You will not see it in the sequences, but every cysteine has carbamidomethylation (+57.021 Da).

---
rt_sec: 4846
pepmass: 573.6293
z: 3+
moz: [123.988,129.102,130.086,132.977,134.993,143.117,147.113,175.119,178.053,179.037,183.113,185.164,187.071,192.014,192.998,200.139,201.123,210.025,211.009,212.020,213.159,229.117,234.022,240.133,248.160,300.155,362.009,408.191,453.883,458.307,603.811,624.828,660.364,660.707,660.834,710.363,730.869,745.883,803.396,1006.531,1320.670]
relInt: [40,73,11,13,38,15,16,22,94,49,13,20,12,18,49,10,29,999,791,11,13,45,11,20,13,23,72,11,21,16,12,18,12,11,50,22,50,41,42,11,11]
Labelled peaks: y1 = 147.113, y2 = 248.160, y3 = 408.191, y8 = 1006.531, y10^2+ = 603.811, y11 = 1320.670, y11^2+ = 660.834, y12^2+ = 710.363, y13^2+ = 745.883, y14^2+ = 803.396, b2 = 229.117, b3 = 300.155, y1-H2O = 129.102, y1-NH3 = 130.086, a2 = 201.123
Sequence: IDAVNAETIREVCTK - strong, 90%
Modifications: only the fixed ones | Elemental formula: C71H123N21O26S | Theoretical neutral mass: 1717.8669 Da | Protein match: Mitochondrial-processing peptidase subunit beta (PMPCB, O75439) | Protein positions: 442-456 | Species: Homo sapiens | Stretches of unproven order: A6-E7, T8-V12

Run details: Organisms in this study: Homo sapiens and Mus musculus. The sample was digested using trypsin. Instrument = Q Exactive.